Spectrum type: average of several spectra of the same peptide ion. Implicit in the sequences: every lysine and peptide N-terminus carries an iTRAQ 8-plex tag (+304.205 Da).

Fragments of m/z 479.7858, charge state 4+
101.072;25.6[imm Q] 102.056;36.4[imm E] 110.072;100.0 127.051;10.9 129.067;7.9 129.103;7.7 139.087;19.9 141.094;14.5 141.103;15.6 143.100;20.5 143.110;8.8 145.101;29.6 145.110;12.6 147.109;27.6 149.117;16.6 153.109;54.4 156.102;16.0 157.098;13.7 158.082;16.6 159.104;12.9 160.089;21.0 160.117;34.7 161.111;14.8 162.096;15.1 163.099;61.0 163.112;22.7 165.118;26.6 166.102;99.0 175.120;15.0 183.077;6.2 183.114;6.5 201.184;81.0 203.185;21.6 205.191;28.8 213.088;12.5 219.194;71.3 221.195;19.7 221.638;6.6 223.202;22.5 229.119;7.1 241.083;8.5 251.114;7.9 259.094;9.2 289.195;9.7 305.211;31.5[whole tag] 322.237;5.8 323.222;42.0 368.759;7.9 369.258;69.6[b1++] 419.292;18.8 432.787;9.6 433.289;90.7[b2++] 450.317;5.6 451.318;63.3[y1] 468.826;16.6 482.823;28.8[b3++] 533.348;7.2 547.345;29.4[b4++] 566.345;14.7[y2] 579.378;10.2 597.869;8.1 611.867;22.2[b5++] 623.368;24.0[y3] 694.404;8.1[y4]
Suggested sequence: KQVEEAGDK
Posterior probability: 99%
Other candidates: n/a
Molecular formula: C62[13C]21H142N21[15N]3O26; Calculated monoisotopic mass: 1915.1143 Da; Matched intensity: 28%; Cleavages seen: 8 of 8; Protein's organism: Escherichia coli

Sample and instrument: Taxon: Escherichia coli. Tandem mass spectra were obtained by HCD.